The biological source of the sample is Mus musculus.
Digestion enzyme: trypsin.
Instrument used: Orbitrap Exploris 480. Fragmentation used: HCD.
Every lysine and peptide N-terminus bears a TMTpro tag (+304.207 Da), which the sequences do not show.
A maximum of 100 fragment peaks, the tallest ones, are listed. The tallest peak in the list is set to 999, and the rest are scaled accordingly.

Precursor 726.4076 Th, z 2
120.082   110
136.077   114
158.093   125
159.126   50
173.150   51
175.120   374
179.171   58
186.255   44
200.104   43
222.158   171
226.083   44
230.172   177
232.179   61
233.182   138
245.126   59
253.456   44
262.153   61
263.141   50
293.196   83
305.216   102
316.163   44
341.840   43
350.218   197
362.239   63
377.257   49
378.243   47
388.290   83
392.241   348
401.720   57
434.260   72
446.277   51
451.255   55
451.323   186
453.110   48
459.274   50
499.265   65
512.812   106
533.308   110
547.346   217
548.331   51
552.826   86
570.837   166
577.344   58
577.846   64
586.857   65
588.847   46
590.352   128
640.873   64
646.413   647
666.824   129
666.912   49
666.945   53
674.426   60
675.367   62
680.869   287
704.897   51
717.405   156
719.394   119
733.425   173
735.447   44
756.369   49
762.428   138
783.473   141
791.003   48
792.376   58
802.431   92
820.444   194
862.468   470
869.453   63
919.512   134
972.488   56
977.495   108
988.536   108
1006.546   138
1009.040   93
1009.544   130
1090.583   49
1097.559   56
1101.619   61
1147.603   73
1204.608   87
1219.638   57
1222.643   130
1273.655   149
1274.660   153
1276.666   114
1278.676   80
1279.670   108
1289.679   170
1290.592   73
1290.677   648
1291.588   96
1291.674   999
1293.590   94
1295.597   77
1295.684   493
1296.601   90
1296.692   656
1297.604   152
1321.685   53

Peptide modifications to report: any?
Negative.

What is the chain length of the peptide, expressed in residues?
11 residues in total.

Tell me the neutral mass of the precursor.
Result 1450.801 Da; calc: (m/z − 1.00728) × 2.

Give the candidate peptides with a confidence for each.
GLDETVSIASR
Match confidence: 99%
Alternatives: nothing close

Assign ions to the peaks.
y1 (175.12) | y2 (262.15) | y4 (446.28) | y5 (533.31) | y7 (733.43) | y8 (862.47) | y9 (977.50) | y10 (1090.58) | b1 (362.24) | b3 (590.35) | b4 (719.39) | b5 (820.44) | b6 (919.51) | b7 (1006.55) | y1-17 (158.09) | y2-17 (245.13) | y3-17 (316.16) | b5-18 (802.43) | b7-18 (988.54) | b8-18 (1101.62) | p-18(2+) (717.41) | intact tag (305.22)